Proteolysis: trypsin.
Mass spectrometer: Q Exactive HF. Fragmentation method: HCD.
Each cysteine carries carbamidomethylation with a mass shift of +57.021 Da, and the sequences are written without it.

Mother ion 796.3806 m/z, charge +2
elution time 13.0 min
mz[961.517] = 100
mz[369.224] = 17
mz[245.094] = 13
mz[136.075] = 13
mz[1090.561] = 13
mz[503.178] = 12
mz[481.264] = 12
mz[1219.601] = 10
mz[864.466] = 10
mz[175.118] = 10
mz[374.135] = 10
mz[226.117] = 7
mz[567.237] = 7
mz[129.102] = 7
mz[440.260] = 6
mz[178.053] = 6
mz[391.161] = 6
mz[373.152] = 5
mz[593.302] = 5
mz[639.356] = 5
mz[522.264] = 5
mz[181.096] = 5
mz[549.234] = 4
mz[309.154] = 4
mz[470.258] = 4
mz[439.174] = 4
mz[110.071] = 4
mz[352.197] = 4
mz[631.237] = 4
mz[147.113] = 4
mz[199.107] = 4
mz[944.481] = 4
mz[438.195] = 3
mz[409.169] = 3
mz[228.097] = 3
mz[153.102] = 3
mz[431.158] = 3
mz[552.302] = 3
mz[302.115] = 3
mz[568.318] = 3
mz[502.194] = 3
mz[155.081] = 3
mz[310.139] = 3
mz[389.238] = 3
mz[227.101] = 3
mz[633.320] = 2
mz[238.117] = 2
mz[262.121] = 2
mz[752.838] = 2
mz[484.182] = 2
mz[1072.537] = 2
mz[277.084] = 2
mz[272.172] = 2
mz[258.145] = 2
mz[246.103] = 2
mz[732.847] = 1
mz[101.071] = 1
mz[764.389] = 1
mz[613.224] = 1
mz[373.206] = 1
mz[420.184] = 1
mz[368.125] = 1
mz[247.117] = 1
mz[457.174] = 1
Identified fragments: 101.07 a2; 155.08 internal-GP; 175.12 y1; 199.11 internal-EP-CO; 226.12 b3; 227.10 internal-EP; 245.09 internal-PM[Oxidation]; 272.17 y2; 277.08 internal-M[Oxidation]E; 302.12 internal-GPM[Oxidation]; 309.15 b4-CH4SO; 352.20 y3-NH3; 369.22 y3; 373.15 b4; 374.14 internal-PM[Oxidation]E; 431.16 internal-GPM[Oxidation]E; 438.20 b5-CH4SO; 440.26 y4; 481.26 y9 2+; 484.18 b5-H2O; 502.19 b5; 503.18 internal-PM[Oxidation]EE; 522.26 internal-PPQAQ; 567.24 b6-CH4SO; 568.32 y5; 593.30 internal-PPQAQA; 613.22 b6-H2O; 631.24 b6; 639.36 y6; 864.47 y8; 961.52 y9; 1090.56 y10; 1219.60 y11
Putative IDs:
- AGPM[Oxidation]EEPPQAQAPPR, very high, 99%
PTMs: oxidation on M4 | Chemical formula: C67H106N20O23S | Monoisotopic mass: 1590.7460 Da | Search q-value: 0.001 | Observed mass: 1590.747 Da | Order taken from the database: A1-P3, P8-Q9